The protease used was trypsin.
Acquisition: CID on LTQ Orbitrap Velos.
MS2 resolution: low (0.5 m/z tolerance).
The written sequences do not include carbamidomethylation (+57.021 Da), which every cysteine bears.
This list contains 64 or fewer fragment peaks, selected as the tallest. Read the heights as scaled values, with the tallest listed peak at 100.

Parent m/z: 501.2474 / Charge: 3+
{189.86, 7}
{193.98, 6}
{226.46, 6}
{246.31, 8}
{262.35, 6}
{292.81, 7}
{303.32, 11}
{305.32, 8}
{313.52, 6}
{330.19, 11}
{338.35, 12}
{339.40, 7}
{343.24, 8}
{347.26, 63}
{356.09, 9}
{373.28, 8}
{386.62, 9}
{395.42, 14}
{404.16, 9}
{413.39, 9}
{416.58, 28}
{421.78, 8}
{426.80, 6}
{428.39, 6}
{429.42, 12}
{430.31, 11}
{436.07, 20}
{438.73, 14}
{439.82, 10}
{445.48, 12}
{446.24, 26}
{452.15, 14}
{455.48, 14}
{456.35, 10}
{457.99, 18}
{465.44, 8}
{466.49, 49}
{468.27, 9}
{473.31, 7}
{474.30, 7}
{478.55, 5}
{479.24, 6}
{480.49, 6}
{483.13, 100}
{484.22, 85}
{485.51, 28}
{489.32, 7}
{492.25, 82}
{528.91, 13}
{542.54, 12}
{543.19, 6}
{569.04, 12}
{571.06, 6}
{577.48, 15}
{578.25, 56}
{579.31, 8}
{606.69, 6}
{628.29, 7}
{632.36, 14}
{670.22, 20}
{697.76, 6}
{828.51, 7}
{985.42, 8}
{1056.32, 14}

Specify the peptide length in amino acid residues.
14 residues in total.

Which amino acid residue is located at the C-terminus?
Arginine, i.e. R.

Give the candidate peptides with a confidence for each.
GWDVIVAEDAVGDR (firm)

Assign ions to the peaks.
y3 347.26; y8^2+ 416.58; b8-H2O^2+ 426.80; b8^2+ 436.07; y4 446.24; b4 or y9-NH3^2+ 457.99; y9^2+ 466.49; b10^2+ 528.91; a5 543.19; b5 571.06; b11^2+ 578.25; b12^2+ 606.69; y6 632.36; b6 670.22; b9 985.42; b10 1056.32